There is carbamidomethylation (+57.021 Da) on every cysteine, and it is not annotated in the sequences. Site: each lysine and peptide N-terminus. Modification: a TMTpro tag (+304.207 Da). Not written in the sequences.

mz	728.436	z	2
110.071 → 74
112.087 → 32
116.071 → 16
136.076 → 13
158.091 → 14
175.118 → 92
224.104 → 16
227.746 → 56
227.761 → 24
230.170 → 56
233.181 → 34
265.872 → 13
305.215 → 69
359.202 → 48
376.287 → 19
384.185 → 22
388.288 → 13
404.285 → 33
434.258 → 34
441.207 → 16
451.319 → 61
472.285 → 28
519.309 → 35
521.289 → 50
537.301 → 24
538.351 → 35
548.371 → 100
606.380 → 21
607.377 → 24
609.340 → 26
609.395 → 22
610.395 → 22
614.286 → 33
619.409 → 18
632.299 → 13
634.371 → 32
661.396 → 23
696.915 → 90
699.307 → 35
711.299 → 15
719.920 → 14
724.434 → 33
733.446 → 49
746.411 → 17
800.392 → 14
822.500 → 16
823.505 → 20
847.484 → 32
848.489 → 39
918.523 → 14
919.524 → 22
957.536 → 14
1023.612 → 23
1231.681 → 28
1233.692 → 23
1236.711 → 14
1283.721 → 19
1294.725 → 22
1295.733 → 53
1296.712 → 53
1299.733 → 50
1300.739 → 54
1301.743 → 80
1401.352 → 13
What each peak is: y1 +K = 451.32 | y2 +S = 538.35 | y3 +A = 609.40 | y5 +VN = 822.50 | b1 +E = 434.26 | b2 +S = 521.29 | b3 +I = 634.37 | b4 +V = 733.45 | b5 +N = 847.48 | b6 +A = 918.52 | a3 = 606.38 | parent-NH3²⁺ = 719.92 | whole tag = 305.22
Call: ESIVNASK
Confidence: very strong
Modified residues: only the fixed ones
Formula: C51[13C]14H112N12[15N]4O20
Explained intensity: 21%
Cleavages seen: 7 of 7
Protein's organism: Homo sapiens
Measured neutral mass: 1454.857 Da

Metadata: The analysed material came from Homo sapiens. Conditions of this sample: material: cells. Digested with trypsin. The fragments were produced by HCD.